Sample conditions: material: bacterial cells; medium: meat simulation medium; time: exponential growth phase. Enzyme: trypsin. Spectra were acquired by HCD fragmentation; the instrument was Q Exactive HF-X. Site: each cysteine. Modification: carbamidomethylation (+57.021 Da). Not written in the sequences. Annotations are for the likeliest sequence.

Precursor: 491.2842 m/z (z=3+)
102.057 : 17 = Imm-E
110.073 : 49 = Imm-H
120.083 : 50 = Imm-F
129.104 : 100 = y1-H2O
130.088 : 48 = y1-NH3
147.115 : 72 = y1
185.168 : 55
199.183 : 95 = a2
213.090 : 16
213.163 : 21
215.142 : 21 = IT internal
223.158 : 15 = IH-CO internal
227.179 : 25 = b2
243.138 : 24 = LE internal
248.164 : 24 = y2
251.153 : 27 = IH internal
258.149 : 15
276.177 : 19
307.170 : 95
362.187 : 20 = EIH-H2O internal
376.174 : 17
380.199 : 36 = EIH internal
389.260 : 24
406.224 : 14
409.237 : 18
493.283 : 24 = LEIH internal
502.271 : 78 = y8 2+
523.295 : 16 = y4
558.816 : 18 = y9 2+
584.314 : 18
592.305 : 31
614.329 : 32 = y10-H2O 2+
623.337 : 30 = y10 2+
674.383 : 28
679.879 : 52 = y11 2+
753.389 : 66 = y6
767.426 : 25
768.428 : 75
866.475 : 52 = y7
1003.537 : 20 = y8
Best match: LLEIHITEFQTK 0.99
Modified residues: none
Calculated mass: 1470.8082 Da
Mass error: +15.3 ppm
Explained intensity: 68%
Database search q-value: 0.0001
Protein match: Pantothenate kinase (coaA, A0A1D2KVT5)
Protein positions: 55-66
Species: Brochothrix thermosphacta
Neutral mass: 1470.831 Da
Stretches of unproven order: T7-E8, F9-Q10